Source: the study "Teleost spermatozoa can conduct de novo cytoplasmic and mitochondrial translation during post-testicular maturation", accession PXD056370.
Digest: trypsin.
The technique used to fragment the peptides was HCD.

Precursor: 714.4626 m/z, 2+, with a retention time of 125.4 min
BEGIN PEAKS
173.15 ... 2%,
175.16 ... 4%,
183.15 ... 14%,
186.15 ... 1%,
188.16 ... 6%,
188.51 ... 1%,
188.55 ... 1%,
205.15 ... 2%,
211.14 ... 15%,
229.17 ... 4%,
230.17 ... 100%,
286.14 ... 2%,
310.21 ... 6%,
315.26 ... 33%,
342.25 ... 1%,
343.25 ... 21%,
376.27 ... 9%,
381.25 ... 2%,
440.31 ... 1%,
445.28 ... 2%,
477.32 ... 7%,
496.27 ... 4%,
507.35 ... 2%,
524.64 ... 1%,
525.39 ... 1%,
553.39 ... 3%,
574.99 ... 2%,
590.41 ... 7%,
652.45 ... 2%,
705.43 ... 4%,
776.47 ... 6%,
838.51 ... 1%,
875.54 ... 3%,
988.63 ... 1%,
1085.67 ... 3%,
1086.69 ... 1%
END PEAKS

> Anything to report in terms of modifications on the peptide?
Yes (a TMT 6/10/11-plex tag on the N-terminus and a TMT 6/10/11-plex tag on K9).

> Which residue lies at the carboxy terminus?
Lysine (K).

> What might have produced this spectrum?
  (tmt)-IPLVADLTK(tmt) [99%]

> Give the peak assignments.
- y1, 376.27
- y2, 477.32
- y3, 590.41
- y4, 705.43
- y5, 776.47
- y6, 875.54
- y7, 988.63
- y8, 1085.67
- b1, 343.25
- b2, 440.31
- b3, 553.39
- b4, 652.45
- b6, 838.51
- a1, 315.26
- a3, 525.39
- int. VAD, 286.14
- int. PLV, 310.21
- int. PLVA, 381.25
- int. PLVAD, 496.27
- tag ion, 230.17
- y8 isotope, 1086.69

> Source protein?
Peroxiredoxin-1 (prdx2, A0A671XQC7), residues 101 to 109.

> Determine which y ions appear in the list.
y1, y2, y3, y4, y5, y6, y7 and y8.

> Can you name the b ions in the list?
b1, b2, b3, b4 and b6.

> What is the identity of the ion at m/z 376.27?
At m/z 376.27: y1, corresponding to the last residue (K), charge 1+.